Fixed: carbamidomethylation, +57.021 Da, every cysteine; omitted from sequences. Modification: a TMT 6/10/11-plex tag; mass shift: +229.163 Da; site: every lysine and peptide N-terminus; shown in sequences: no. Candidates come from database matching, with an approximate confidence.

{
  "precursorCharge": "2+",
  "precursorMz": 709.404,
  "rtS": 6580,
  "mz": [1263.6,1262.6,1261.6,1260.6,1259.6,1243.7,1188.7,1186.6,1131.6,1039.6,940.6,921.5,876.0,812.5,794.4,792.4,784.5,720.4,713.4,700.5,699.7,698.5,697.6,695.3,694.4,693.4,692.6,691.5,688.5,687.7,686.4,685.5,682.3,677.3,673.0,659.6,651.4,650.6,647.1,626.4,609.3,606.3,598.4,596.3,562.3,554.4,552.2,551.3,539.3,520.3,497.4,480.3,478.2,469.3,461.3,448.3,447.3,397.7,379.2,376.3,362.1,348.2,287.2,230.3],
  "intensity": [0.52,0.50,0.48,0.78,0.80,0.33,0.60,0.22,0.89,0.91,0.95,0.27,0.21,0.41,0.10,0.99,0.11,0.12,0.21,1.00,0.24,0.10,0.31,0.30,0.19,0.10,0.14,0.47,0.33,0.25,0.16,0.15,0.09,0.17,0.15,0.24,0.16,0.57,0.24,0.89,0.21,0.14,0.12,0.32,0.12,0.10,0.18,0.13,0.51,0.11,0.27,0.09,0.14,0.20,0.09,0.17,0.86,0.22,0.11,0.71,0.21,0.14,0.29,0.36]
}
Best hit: GPLQ(deam)SVQVFGR, probability 0.99
Elemental formula: C61[13C]4H105N16[15N]O18 | Calculated monoisotopic mass: 1416.7928 Da | Share of listed intensity explained: 43% | Bonds covered: 9 of 10 | Protein match: Small ribosomal subunit protein uS9 (RPS16, P62249) | Position in protein: 5-15 | Precursor neutral mass: 1416.793 Da | Stretches of unproven order: P2-L3
Ion assignments:
mz,ion
287.2,b1
362.1,y3-NH3
379.2,y3
461.3,y8^2 or y4-NH3
469.3,a3
478.2,y4
497.4,b3
598.4,a4
606.3,y5
609.3,b4-NH3
626.4,b4
695.3,b5-H2O
700.5,prec-H2O^2
713.4,b5
792.4,y7
794.4,b6-H2O
812.5,b6
921.5,y8
940.6,b7
1039.6,b8
1131.6,y10
1186.6,b9
1243.7,b10

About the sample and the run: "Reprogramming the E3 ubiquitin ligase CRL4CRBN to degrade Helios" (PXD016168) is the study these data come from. Origin (species): Homo sapiens. Conditions of this sample: run type: fraction series; strain: Jurkat; material: cells; health: T-cell acute lymphoblastic leukemia cell line; time: 4 hours; tmt channels: vehicle (DMSO) x3, ALV1 1 µM, ALV2 1 µM; fraction: 5. Cleavage enzyme: trypsin. Note that the data were acquired on Orbitrap Fusion Lumos with CID fragmentation. Fragments were measured at unit resolution, so match them within 0.5 m/z.